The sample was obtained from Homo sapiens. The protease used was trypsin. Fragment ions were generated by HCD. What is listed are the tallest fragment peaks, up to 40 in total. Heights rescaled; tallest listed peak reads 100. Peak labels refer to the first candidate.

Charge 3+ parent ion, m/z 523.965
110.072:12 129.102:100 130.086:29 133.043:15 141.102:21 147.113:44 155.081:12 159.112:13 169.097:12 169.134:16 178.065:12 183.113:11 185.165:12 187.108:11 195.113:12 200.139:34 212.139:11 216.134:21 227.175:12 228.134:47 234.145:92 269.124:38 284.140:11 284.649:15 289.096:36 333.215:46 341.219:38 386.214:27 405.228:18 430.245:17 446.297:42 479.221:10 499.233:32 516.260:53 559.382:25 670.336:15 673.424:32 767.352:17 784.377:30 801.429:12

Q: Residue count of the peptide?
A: The peptide has 14 residues.

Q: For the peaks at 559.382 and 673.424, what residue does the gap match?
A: It works out to 114.042, which fits asparagine (N) (residue mass 114.043).

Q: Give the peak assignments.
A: 147.113 -> y1 +K | 234.145 -> y2 +S | 333.215 -> y3 +V | 446.297 -> y4 +L | 559.382 -> y5 +I | 673.424 -> y6 +N | 516.260 -> b4 | 670.336 -> b6 +PG | 784.377 -> b7 +N | 129.102 -> y1-H2O | 130.086 -> y1-NH3 | 216.134 -> y2-H2O | 499.233 -> b4-NH3 | 767.352 -> b7-NH3 | 155.081 -> int(PG) | 159.112 -> int(VS-CO) | 169.097 -> int(VS-H2O) | 187.108 -> int(VS) | 200.139 -> int(NL-CO) | 227.175 -> int(IL) | 228.134 -> int(NL) | 269.124 -> int(PGN) | 289.096 -> int(C[+57.0215]Q) | 341.219 -> int(LNI) | 133.043 -> immonium C(cam)

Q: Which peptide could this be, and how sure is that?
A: KVC[+57.0215]QPGNLNILVSK (near certain)

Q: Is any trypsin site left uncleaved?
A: Missed cleavage count: 1; located after K1.

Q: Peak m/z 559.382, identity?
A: That peak, m/z 559.382, is y5: the last 5 residues (ILVSK), charge 1+.